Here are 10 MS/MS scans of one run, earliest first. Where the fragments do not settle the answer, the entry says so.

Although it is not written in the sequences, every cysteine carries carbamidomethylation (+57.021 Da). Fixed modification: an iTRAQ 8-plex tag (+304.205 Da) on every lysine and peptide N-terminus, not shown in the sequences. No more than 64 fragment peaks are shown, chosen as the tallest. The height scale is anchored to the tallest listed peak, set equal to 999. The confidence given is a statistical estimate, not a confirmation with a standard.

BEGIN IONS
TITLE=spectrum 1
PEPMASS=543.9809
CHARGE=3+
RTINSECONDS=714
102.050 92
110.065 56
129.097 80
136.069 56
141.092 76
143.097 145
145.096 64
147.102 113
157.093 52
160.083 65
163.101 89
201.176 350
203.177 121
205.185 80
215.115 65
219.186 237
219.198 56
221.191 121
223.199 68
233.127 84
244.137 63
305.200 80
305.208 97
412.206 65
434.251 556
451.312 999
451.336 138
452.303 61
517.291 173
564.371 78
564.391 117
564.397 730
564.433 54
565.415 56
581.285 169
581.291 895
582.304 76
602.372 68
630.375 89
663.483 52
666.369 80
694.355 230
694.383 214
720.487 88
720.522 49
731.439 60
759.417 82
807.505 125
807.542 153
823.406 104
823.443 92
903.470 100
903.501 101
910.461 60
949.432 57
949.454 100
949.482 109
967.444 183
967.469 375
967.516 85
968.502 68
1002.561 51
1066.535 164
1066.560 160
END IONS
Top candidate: EM(ox)IESGVIK
Assignment confidence: 0.99
Mods: oxidation on M2
Theoretical neutral mass: 1628.9269 Da
Intensity explained: 51%
Bond coverage: 8 of 8
Neutral mass: 1628.921 Da
What each peak is:
b1: 434.251
y1: 451.312
b2-CH4SO: 517.291
y2: 564.397
b2: 581.291
b3-CH4SO: 630.375
y3: 663.483
a3: 666.369
b3: 694.383
y4: 720.487
b4-CH4SO: 759.417
b4: 823.406
b6-CH4SO: 903.470
b5: 910.461
b6-H2O: 949.454
b6: 967.469
b7: 1066.535

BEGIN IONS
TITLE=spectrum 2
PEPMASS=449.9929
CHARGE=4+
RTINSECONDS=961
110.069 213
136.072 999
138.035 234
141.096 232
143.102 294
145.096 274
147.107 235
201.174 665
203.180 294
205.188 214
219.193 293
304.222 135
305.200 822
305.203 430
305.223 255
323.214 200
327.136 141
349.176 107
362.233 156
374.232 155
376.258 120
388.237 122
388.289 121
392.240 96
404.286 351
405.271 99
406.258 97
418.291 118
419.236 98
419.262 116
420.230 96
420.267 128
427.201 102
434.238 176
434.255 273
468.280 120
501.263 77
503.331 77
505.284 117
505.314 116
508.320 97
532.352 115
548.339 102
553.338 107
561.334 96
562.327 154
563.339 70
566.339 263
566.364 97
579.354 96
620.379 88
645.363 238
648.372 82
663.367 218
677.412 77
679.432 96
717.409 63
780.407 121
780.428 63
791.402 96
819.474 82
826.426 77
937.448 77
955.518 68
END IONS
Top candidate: EAGTYEYLDK
Assignment confidence: 0.90
Mods: only the fixed ones
Theoretical neutral mass: 1795.9454 Da
Intensity explained: 13%
Bond coverage: 6 of 9
Neutral mass: 1795.942 Da
What each peak is:
a1: 406.258
b1: 434.255
b2: 505.284
y2-H2O: 548.339
y2: 566.339
b4-H2O: 645.363
b4: 663.367
y3: 679.432
b5: 826.426
b6-H2O: 937.448

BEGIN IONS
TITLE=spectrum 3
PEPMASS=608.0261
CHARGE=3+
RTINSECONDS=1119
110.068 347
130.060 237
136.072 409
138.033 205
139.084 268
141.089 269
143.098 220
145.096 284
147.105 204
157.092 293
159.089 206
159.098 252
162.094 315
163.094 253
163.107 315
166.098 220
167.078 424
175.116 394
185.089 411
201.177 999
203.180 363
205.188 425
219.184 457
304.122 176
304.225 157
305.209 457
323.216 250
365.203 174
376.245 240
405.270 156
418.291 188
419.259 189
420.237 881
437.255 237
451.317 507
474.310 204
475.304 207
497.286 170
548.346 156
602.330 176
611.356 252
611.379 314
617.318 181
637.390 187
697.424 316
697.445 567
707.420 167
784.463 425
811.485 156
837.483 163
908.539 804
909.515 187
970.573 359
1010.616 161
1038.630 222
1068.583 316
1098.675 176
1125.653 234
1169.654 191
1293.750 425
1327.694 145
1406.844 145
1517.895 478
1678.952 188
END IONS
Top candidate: DKWSPALQIR
Assignment confidence: 0.45
Neutral mass: 1821.056 Da
What each peak is:
y1: 175.116
b1: 420.237
y6: 697.445
y7: 784.463
a3: 1010.616
b3: 1038.630
b4: 1125.653
b6: 1293.750
b7: 1406.844

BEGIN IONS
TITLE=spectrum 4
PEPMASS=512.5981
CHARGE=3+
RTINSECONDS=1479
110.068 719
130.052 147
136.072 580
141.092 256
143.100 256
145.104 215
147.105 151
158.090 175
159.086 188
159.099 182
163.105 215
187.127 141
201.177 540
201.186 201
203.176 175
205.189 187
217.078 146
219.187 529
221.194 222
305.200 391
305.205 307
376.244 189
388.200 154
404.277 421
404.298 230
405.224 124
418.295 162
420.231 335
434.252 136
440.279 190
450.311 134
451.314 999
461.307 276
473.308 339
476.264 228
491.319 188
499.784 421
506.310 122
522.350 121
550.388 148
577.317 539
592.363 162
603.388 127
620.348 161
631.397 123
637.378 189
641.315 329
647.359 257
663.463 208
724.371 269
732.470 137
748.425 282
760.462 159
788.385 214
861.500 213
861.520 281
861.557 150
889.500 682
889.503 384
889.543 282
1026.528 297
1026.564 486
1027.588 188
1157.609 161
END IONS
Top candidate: VSEQFTAM(ox)FR
Assignment confidence: 0.90
Mods: oxidation on M8
Theoretical neutral mass: 1534.7757 Da
Intensity explained: 13%
Bond coverage: 3 of 9
Neutral mass: 1534.772 Da
What each peak is:
b2-H2O: 473.308
y4-CH4SO: 476.264
b2: 491.319
y5-CH4SO: 577.317
a3: 592.363
y5: 641.315
b4: 748.425
y6: 788.385

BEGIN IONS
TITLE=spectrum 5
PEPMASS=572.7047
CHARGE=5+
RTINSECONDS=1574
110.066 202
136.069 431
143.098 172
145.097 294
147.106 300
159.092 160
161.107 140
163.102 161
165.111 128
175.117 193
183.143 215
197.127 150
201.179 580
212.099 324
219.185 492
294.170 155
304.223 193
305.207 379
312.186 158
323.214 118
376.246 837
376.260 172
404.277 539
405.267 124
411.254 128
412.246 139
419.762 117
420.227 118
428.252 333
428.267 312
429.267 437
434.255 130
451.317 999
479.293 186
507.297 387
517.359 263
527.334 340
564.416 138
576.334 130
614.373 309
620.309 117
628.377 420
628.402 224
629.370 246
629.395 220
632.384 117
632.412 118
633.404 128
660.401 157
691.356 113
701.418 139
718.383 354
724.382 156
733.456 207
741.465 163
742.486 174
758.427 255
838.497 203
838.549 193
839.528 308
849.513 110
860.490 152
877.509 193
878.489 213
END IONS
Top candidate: AMPNVLM(ox)LRPADGNETAGSYK
Assignment confidence: 0.90
Mods: oxidation on M7
Theoretical neutral mass: 2858.4880 Da
Intensity explained: 22%
Bond coverage: 7 of 20
Neutral mass: 2858.487 Da
What each peak is:
b1: 376.246
y1: 451.317
a2: 479.293
b2: 507.297
y2: 614.373
y3: 701.418
b4: 718.383
y4: 758.427

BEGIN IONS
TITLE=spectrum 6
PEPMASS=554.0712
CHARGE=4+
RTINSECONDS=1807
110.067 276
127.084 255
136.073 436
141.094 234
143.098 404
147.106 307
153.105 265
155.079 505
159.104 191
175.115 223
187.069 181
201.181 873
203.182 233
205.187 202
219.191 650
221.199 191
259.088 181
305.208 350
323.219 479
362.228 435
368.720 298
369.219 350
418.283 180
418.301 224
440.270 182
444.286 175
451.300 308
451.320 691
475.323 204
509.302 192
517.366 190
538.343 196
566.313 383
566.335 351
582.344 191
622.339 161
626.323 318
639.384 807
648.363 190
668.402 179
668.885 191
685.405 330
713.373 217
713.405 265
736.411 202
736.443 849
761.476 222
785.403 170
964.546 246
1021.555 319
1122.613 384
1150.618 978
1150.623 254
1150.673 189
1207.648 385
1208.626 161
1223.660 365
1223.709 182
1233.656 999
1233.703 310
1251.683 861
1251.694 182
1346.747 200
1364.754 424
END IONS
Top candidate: RFGLEGGETLIPGMK
Assignment confidence: 0.99
Mods: only the fixed ones
Theoretical neutral mass: 2212.2499 Da
Intensity explained: 34%
Bond coverage: 8 of 14
Neutral mass: 2212.256 Da
What each peak is:
y4^2: 368.720
y1: 451.320
b9^2: 626.323
y3: 639.384
y4: 736.443
b4-NH3: 761.476
b6: 964.546
b7: 1021.555
b8: 1150.618
b9-H2O: 1233.656
b9: 1251.683
b10-H2O: 1346.747
b10: 1364.754

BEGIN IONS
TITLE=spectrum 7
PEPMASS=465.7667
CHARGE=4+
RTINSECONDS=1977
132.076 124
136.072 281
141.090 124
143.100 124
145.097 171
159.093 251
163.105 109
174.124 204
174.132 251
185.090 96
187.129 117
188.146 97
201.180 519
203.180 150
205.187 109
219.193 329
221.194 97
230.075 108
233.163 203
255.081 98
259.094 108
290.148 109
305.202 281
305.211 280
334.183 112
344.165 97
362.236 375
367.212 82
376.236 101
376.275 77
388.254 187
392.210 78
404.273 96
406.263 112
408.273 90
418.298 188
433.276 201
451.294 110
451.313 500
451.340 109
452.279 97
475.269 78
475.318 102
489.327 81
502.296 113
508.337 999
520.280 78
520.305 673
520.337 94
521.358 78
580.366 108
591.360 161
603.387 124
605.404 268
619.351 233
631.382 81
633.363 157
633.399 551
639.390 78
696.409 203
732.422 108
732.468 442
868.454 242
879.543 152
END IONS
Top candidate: TNLVFLGDGMGK
Assignment confidence: 0.99
Mods: only the fixed ones
Theoretical neutral mass: 1859.0436 Da
Intensity explained: 36%
Bond coverage: 10 of 11
Neutral mass: 1859.038 Da
What each peak is:
b1: 406.263
y1: 451.313
b2-H2O: 502.296
y2: 508.337
b2: 520.305
a3: 605.404
b3: 633.399
y3: 639.390
y4: 696.409
b4: 732.468
y6: 868.454
b5: 879.543

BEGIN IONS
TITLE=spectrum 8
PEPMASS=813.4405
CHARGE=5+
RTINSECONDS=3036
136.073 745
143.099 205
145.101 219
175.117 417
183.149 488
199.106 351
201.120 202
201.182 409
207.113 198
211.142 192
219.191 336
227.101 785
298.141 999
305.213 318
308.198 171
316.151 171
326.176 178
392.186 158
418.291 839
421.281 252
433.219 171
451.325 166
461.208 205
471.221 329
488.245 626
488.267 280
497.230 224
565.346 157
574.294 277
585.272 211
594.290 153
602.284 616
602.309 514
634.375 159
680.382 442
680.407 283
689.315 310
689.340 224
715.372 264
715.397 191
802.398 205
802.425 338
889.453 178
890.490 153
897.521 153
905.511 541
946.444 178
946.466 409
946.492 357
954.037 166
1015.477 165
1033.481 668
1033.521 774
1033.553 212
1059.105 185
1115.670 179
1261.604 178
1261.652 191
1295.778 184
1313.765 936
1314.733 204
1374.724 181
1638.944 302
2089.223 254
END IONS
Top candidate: IFNGSGKPIDNGPPILPEAYLDISGSSINPSER
Assignment confidence: 0.90
Mods: only the fixed ones
Theoretical neutral mass: 4062.1523 Da
Intensity explained: 42%
Bond coverage: 10 of 32
Neutral mass: 4062.166 Da
What each peak is:
Y immonium: 136.073
y1: 175.117
internal PEA: 298.141
whole tag: 305.213
internal PPI: 308.198
internal DIS: 316.151
b1: 418.291
internal PPIL: 421.281
y4-NH3: 471.221
y4: 488.245
internal PIDNG: 497.230
y5-NH3: 585.272
y5: 602.284
internal GSGK: 634.375
internal PEAYLD: 689.315
y6: 715.372
y7: 802.398
y8: 889.453
y9: 946.466
y10-H2O: 1015.477
y10: 1033.481
y12: 1261.604
b7-NH3: 1295.778

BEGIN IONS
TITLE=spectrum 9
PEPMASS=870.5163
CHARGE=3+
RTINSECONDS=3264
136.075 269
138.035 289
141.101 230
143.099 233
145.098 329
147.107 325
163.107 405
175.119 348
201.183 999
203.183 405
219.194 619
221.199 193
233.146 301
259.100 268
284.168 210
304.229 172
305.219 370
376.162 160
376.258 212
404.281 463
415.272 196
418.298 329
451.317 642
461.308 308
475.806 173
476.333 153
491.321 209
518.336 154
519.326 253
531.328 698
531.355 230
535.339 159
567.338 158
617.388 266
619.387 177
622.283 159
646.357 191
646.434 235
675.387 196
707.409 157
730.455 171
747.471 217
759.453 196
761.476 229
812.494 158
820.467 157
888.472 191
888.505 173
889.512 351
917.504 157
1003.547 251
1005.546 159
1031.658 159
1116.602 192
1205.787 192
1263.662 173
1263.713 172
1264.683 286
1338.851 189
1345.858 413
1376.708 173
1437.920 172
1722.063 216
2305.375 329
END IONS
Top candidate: VNKPSVIFIDEIDALATR
Assignment confidence: 0.90
Mods: only the fixed ones
Theoretical neutral mass: 2608.5050 Da
Intensity explained: 17%
Bond coverage: 8 of 17
Neutral mass: 2608.527 Da
What each peak is:
y1: 175.119
b1: 404.281
y5: 531.328
b6^2: 617.388
y6: 646.357
b8^2: 747.471
y8: 888.472
y10: 1116.602
y11: 1263.662
b10: 1722.063

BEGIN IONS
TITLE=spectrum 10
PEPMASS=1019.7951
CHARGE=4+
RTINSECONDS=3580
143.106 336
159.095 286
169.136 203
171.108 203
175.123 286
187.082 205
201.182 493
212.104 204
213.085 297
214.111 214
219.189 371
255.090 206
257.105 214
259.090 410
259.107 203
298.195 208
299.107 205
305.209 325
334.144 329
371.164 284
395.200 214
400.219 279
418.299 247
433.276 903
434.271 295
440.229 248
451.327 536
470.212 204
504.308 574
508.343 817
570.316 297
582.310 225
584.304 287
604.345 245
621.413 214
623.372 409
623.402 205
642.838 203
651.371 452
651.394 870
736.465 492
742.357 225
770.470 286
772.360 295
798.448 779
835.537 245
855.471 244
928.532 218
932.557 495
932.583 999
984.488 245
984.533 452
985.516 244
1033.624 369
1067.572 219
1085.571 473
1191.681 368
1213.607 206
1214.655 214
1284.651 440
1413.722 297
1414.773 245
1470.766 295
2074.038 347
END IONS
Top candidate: QAFFGETQAEGGFDANVVATANILESATPVIDGK
Assignment confidence: 0.90
Mods: only the fixed ones
Theoretical neutral mass: 4075.1000 Da
Intensity explained: 38%
Bond coverage: 15 of 33
Neutral mass: 4075.151 Da
What each peak is:
internal FGE: 334.144
internal TANI: 400.219
b1: 433.276
b2: 504.308
y2: 508.343
y3: 623.372
b3: 651.371
y4: 736.465
b4: 798.448
b5: 855.471
y6: 932.583
y7: 1033.624
b7: 1085.571
y9: 1191.681
b8: 1213.607
b9: 1284.651
b10: 1413.722

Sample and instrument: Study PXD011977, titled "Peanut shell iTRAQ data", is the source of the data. The sample was obtained from Arachis hypogaea. Enzyme used for proteolysis: trypsin. Data were collected on TripleTOF 5600.